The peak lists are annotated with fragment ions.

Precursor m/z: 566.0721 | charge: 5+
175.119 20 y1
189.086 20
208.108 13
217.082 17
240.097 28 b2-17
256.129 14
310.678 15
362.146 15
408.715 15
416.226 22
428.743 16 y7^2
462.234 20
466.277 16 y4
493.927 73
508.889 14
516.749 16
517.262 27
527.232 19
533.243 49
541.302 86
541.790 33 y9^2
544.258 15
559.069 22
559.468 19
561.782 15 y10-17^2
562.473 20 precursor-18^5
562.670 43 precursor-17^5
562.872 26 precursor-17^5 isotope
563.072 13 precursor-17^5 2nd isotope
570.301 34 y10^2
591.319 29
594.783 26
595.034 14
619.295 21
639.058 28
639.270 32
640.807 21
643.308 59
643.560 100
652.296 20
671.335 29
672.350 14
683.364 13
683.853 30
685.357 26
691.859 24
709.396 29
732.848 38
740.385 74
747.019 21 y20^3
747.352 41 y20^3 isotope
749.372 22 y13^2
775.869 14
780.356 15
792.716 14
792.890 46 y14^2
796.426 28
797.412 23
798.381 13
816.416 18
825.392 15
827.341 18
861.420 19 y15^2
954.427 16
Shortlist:
1. QQPPHSSSQQHSETQGPEFSRPPPR, probable
Chemical formula: C119H180N40O41
Monoisotopic mass: 2825.3230 Da
Error: +0.4 ppm
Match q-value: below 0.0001
Protein: Ubiquinone biosynthesis protein COQ9, mitochondrial (Coq9, Q8K1Z0)
Position in protein: 52-76

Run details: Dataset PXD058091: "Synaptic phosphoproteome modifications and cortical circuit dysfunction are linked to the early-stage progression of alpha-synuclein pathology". Origin (species): Mus musculus. Conditions of this sample: strain: C57; material: sensorimotor cortex homogenate; treatment: alpha-synuclein preformed fibrils; time: 3 months post-injection; extract: phosphopeptide enrichment (PolyMAC). Protein cleavage by trypsin. Instrument = Orbitrap Fusion Lumos; fragmentation = HCD.